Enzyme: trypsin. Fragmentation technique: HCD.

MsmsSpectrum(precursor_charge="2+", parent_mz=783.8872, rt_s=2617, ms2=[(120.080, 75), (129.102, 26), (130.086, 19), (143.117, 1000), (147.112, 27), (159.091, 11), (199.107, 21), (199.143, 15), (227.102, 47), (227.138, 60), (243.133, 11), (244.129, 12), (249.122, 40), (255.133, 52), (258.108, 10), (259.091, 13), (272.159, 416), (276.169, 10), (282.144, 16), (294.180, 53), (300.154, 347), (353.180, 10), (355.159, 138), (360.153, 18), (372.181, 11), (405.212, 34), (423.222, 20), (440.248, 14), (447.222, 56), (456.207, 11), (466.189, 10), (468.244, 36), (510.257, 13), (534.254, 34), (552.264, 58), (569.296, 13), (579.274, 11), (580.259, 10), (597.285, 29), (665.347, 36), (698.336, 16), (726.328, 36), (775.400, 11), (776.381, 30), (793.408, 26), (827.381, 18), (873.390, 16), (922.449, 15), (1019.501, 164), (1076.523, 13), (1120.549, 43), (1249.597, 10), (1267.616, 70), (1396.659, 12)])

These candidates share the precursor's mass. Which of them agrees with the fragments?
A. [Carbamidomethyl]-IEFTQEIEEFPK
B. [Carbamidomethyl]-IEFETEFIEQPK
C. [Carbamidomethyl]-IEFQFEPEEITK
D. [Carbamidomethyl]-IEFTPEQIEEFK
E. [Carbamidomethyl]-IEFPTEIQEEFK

D, peptide [Carbamidomethyl]-IEFTPEQIEEFK. For the b and y ions, the match counts are 8 for A, 6 for B, 7 for C, 14 for D and 11 for E.

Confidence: 0.85
Fragment assignments:
120.080 F immonium
129.102 y(1)-H2O
130.086 y(1)-NH3
143.117 a(1)
147.112 y(1)
199.107 internal TP
227.102 internal PE
243.133 internal IE
249.122 internal FT
258.108 internal EQ
259.091 internal EE
272.159 a(2)
276.169 y(2)-H2O
282.144 b(2)-H2O
294.180 y(2)
300.154 b(2)
355.159 internal PEQ
405.212 y(3)-H2O
423.222 y(3)
447.222 b(3)
456.207 internal TPEQ
468.244 internal PEQI
510.257 y(8)^2
534.254 y(4)-H2O
552.264 y(4)
597.285 internal PEQIE
665.347 y(5)
726.328 internal PEQIEE
775.400 y(6)-H2O
776.381 y(6)-NH3
793.408 y(6)
922.449 y(7)
1019.501 y(8)
1120.549 y(9)
1249.597 y(10)-H2O
1267.616 y(10)
1396.659 y(11)